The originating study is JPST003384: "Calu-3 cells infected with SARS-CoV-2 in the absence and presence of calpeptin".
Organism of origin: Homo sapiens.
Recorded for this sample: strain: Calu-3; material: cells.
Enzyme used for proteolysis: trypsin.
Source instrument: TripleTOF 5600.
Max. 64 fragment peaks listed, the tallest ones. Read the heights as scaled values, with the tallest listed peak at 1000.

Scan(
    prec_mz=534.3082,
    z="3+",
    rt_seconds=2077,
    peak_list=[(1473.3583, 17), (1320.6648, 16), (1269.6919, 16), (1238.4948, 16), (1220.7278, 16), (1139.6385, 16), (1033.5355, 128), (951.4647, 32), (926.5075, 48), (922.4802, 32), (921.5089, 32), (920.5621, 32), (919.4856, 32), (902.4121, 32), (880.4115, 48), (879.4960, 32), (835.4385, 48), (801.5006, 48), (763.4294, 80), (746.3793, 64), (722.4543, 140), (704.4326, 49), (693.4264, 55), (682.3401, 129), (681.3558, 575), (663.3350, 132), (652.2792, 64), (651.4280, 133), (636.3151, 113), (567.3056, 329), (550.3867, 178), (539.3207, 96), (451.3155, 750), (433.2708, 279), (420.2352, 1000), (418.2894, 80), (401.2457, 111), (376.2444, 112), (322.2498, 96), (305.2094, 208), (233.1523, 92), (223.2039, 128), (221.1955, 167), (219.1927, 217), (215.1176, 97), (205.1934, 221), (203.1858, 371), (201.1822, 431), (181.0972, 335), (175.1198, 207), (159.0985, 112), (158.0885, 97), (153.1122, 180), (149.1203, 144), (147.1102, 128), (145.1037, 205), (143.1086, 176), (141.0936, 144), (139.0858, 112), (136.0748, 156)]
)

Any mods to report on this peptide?
Yes, it carries an iTRAQ 8-plex tag on the N-terminus and an iTRAQ 8-plex tag on K9.

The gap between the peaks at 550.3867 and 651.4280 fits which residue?
The match is threonine (T): gap 101.0413, residue mass 101.0477.

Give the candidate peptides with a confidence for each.
(itraq8)-DFNPTATVK(itraq8)
Est. probability: 99%

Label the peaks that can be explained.
305.21 whole tag | 420.24 b1+ | 451.32 y1+ | 539.32 a2+ | 550.39 y2+ | 567.31 b2+ | 651.43 y3+ | 663.34 b3-H2O+ | 681.36 b3+ | 722.45 y4+ | 920.56 y6+ | 1033.54 b7-H2O+

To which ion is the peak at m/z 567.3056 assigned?
The m/z 567.3056 peak is b2+, meaning the first 2 residues (DF), charge 1+.

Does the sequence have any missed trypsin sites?
Zero.

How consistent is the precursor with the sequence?
The deviation from the calculated m/z of 534.3100 is -3.4 ppm.

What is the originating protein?
Hexokinase-1 (HK1, P19367), residues 54 to 62.